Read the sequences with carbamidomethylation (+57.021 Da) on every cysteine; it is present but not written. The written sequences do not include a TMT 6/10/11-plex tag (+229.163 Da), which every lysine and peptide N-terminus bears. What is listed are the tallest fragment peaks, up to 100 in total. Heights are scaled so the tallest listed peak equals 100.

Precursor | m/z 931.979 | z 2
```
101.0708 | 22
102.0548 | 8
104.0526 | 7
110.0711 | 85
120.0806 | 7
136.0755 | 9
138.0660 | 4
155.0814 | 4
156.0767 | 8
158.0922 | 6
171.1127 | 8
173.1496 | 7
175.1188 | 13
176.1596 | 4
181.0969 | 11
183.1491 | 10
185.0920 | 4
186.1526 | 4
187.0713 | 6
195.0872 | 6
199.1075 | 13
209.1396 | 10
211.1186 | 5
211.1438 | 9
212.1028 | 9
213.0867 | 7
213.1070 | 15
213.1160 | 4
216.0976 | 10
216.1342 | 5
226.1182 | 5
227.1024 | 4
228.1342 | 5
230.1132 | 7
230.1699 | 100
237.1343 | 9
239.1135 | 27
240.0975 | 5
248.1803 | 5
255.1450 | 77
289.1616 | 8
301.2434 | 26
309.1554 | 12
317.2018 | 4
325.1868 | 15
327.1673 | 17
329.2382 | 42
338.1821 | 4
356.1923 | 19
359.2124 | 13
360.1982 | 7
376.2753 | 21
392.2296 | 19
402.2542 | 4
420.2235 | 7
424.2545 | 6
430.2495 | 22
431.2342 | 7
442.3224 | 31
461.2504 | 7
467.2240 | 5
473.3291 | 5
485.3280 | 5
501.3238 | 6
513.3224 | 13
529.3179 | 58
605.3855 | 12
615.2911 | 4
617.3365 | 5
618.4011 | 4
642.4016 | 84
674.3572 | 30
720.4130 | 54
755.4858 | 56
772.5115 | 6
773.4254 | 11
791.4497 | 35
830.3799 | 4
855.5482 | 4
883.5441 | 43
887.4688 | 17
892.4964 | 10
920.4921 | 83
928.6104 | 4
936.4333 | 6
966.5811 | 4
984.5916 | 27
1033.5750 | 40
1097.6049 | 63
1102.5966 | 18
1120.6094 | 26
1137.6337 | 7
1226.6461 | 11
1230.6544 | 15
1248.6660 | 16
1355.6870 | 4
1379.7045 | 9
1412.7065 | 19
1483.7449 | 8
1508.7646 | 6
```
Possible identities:
1) VLYDAELSQMQTHV [99%]
Elemental formula: C79[13C]4H132N19[15N]O26S
Monoisotopic mass: 1861.9447 Da
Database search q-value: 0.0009
From protein: Keratin, type II cytoskeletal 4 (KRT4, P19013)
Species: Homo sapiens
Observed mass: 1861.943 Da
Specificity: one end was not made by the enzyme
Residues whose order the peaks leave open: H13-V14
Fragment matches: imm. Q (101.0708); imm. E (102.0548); imm. M (104.0526); imm. H (110.0711); imm. Y (136.0755); tag ion (230.1699); y2-H2O (237.1343); y2 (255.1450); a1 (301.2434); b1 (329.2382); y3-H2O (338.1821); y3 (356.1923); b2 (442.3224); y4-NH3 (467.2240); b3 (605.3855); y5 (615.2911); b4 (720.4130); b5 (791.4497); y7 (830.3799); a6 (892.4964); b6 (920.4921); b7 (1033.5750); b8-H2O (1102.5966); b8 (1120.6094); b9-H2O (1230.6544); b9 (1248.6660); b10 (1379.7045)

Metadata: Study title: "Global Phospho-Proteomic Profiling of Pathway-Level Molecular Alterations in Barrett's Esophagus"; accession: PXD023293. The biological source of the sample is Homo sapiens. Sample conditions: material: esophageal biopsy; multiplexed: Barrett's esophagus, paired adjacent normal and non-Barrett's control biopsies. enzyme=trypsin. Run on Q Exactive HF-X. Fragment m/z values are singly charged equivalents where a charge could be assigned, and as recorded otherwise.